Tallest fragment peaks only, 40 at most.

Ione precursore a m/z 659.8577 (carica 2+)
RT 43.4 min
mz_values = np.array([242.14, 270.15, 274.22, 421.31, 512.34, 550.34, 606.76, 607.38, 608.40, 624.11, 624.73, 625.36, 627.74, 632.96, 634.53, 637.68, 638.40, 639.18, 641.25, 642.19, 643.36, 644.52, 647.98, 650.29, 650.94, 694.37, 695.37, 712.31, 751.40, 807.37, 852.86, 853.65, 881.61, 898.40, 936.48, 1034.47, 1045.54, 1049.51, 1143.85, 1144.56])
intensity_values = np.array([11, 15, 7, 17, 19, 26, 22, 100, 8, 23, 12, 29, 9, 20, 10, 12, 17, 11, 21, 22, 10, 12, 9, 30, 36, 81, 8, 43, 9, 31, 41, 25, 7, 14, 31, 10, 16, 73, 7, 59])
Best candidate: [Carbamidomethyl]-LVLELSGEM[Oxidation]VR, 75%; or anything else, 25%
Measured neutral mass: 1317.701 Da
Fragment annotation: 607.38 y5, 694.37 y6, 1049.51 y9, 1144.56 b10, 712.31 b6, 650.94 p-H2O++, 807.37 y7, 936.48 y8, 625.36 b5, 550.34 y4, 512.34 b4, 421.31 y3, 1045.54 b9, 270.15 b2, 898.40 b8, 242.14 a2, 751.40 b7-H2O, 695.37 y6 iso1, 608.40 y5 iso1, 274.22 y2

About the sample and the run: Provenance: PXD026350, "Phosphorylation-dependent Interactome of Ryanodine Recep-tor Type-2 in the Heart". The sample was obtained from Mus musculus. Experimental condition: material: heart ventricle lysate; treatment: no antibody (beads only). Enzymatic digestion was performed using trypsin. Fragmentation was carried out by CID, with LTQ Orbitrap Discovery as the instrument. Fragment tolerance: 0.5 m/z.